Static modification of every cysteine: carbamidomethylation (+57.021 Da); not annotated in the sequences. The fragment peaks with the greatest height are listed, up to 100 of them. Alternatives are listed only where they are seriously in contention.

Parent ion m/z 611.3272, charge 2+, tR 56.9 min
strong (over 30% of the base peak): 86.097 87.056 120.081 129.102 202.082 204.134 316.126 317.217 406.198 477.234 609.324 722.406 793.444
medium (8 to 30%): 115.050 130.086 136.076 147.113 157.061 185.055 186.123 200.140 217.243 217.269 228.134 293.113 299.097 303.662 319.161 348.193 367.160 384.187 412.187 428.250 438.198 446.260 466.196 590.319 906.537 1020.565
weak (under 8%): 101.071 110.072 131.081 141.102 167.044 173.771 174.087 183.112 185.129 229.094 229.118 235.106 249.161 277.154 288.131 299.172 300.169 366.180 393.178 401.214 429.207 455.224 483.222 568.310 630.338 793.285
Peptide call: SNNLALYEIGK 99%
Modifications: none
Formula: C54H88N14O18
Theoretical neutral mass: 1220.6401 Da
Intensity explained: 77%
Backbone bonds with an ion: 9 of 10
Observed mass: 1220.640 Da
Order not shown by the fragments: S1-N2
Identified fragments:
793.444  y7
202.082  b2
204.134  y2
86.097  Imm-L/I
722.406  y6
316.126  b3
317.217  y3
609.324  y5
129.102  y1-H2O
406.198  int. LYE
87.056  Imm-N
477.234  int. ALYE
293.113  int. YE
446.260  y4
200.140  int. NL-CO
136.076  Imm-Y
906.537  y8
185.055  b2-NH3
299.097  b3-NH3
428.250  y4-H2O
228.134  int. NL
1020.565  y9
147.113  y1
186.123  y2-H2O
348.193  int. ALY
130.086  y1-NH3
299.172  int. NLA
429.207  b4
277.154  int. LY
401.214  a4
174.087  a2
229.094  int. NN
483.222  b5-NH3
185.129  int. LA
249.161  int. LY-CO
288.131  a3

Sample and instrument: Species: Streptococcus mutans serotype C. Recorded for this sample: material: cytoplasmic membrane; medium: Terleckyj defined medium; genotype: wild type. Digestion was done with trypsin. Instrument = Q Exactive HF.